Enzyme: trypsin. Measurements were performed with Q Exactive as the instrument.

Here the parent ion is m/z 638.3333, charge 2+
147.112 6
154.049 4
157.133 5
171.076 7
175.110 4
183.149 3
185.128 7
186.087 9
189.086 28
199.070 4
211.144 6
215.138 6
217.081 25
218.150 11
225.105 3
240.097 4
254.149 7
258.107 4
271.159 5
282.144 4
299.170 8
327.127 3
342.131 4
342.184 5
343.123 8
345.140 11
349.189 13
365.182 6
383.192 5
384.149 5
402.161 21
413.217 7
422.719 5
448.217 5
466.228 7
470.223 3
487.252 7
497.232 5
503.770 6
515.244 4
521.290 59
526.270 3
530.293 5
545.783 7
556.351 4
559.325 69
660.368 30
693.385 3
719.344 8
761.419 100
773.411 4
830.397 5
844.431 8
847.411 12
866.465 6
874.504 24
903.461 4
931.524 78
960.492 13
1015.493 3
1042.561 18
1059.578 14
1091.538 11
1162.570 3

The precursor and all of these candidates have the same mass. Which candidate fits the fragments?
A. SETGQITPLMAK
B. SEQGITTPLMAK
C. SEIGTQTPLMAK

B fits best.

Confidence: confident, 99%
Peak identities: y1 147.112 | y2 218.150 | y3 349.189 | y5 559.325 | y6 660.368 | y7 761.419 | y8 874.504 | y9 931.524 | y10 1059.578 | y10^2 530.293 | b2 217.081 | b3 345.140 | b4 402.161 | b5 515.244 | y10-NH3 1042.561 | y10-H2O^2 521.290 | b2-H2O 199.070 | b3-H2O 327.127 | b4-H2O 384.149 | b5-H2O 497.232 | a2 189.086 | a5 487.252 | int(PL-CO) 183.149 | int(QG) 186.087 | int(PL) 211.144 | int(IT) 215.138 | int(EQ-H2O) 240.097 | int(EQ) 258.107 | int(QGI) 299.170 | int(PLM) 342.184 | int(PLMA) 413.217